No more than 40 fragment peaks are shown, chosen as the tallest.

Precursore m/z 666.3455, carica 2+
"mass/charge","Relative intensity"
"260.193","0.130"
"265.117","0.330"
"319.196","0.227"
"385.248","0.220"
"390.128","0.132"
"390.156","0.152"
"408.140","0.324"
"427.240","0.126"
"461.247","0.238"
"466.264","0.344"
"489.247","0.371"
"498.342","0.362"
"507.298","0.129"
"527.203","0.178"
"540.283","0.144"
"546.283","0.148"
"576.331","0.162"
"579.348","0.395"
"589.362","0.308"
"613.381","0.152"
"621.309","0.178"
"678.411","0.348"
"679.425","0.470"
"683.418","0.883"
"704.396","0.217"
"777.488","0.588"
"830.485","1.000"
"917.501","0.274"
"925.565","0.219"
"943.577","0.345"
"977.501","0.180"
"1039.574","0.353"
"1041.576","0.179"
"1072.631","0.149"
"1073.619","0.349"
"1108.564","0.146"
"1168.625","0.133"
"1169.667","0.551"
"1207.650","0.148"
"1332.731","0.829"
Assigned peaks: a2+ = 265.12; y3+ = 319.20; b3-H2O+ = 390.13; b3+ = 408.14; y4+ = 466.26; y5+ = 579.35; y6+ = 678.41; y7+ = 777.49; y9+ = 1039.57; y10+ = 1168.63
Top candidate: YEDFVVLFTAK, almost certain
Modifications: none
Explained intensity: 26%
Protein match: Plasma alpha-L-fucosidase (Fuca2, Q99KR8)
Position in protein: 94-104
Taxon: Mus musculus
Order not fixed by the main ion series: T9-K11

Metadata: The specimen is from Mus musculus. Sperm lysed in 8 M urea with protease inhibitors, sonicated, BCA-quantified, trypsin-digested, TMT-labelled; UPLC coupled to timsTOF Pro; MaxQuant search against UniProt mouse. Sample conditions: material: sperm from caudal epididymis; time: 8 weeks old; multiplexed genotypes: Tmem232 knockout and wild type. Enzyme: trypsin. Instrument | timsTOF Pro. Multiply charged fragments may be listed at their singly charged m/z, since the data were charge-deconvoluted.